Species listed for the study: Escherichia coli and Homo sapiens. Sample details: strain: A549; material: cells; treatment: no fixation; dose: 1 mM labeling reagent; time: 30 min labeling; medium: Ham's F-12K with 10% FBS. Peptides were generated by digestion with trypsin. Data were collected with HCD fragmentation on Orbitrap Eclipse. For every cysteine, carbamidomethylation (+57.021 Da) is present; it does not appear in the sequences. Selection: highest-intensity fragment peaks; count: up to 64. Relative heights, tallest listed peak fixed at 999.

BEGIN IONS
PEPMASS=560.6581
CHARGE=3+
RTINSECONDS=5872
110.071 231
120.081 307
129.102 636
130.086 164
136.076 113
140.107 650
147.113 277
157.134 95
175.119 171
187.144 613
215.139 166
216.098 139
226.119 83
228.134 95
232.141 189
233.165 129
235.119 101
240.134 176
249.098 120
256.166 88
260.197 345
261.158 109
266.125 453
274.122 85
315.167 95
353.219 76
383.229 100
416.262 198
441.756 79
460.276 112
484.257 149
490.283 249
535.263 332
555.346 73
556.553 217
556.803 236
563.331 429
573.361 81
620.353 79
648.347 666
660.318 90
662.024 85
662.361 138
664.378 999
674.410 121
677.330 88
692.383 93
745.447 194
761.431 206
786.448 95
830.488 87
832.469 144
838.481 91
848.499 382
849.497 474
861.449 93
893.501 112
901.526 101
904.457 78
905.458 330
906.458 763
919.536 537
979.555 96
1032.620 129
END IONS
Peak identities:
175.12 → y1
232.14 → y2
416.26 → y3
563.33 → y4
664.38 → y5
848.50 → y6
919.54 → y7
460.28 → y7^2
1032.62 → y8
573.36 → y9^2
266.13 → b2
535.26 → b5
648.35 → b6
761.43 → b7
832.47 → b8
830.49 → y6-18
901.53 → y7-18
249.10 → b2-17
620.35 → a6
226.12 → internal QP
256.17 → internal AK(prop)
383.23 → internal PTAI
110.07 → H immonium
120.08 → F immonium
Likeliest peptide: HQPTAIIAK(prop)TFK(prop)GR (good)
Mods: propionylation on K9 and propionylation on K12; Chemical formula: C77H126N22O20; Mass error: +0.4 ppm; Explained intensity: 44%; Cleavages seen: 10 of 13; Source protein: Transketolase (TKT, P29401); Location: 233-246; Taxon: Homo sapiens; Precursor neutral mass: 1678.952 Da; Stretches of unproven order: H1-Q2, P3-A5